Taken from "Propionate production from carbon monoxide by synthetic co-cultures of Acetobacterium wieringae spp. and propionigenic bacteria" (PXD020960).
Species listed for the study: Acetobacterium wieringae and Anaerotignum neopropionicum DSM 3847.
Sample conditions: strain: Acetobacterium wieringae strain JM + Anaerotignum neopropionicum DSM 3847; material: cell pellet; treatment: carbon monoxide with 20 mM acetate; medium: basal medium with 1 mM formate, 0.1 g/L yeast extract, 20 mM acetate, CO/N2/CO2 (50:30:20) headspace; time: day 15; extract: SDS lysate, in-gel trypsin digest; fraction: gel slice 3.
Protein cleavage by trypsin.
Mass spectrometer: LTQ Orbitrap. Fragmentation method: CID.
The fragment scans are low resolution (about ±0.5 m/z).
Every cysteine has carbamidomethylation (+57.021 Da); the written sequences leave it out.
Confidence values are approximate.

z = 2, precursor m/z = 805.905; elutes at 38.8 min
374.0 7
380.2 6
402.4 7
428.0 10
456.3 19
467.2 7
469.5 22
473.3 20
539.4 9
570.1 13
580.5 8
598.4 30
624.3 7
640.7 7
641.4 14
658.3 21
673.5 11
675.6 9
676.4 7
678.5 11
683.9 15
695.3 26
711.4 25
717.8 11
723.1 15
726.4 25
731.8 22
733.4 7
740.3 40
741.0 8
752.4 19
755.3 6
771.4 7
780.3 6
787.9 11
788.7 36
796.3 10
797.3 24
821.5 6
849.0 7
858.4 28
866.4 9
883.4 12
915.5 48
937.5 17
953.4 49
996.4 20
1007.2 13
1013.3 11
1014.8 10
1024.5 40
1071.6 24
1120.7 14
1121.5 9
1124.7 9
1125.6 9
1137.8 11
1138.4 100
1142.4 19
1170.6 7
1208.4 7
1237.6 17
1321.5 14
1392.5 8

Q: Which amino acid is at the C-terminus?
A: Leucine or isoleucine (L/I).

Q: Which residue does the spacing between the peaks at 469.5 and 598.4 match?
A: The two peaks differ by 128.9; this matches glutamate (E), residue mass 129.0.

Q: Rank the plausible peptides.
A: AGMNVNANQLESHLL (confidence 99%)

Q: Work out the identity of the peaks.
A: 1138.4 y10, 953.4 y8, 740.3 b14^2+, 1024.5 y9, 598.4 y5, 711.4 y6, 469.5 y4, 658.3 b7, 996.4 b10-17, 473.3 b5, 456.3 b5-17, 1142.4 b11, 1237.6 y11, 683.9 b13^2+, 570.1 b6-17 or y10^2+, 883.4 b9-17, 1013.3 b10, 580.5 y5-18, 374.0 b4, 821.5 y7-18, 755.3 b8-17

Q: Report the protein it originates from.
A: Flotillin-like protein FloA (floA, A0A136WB71, Anaerotignum neopropionicum), residues 68 to 82.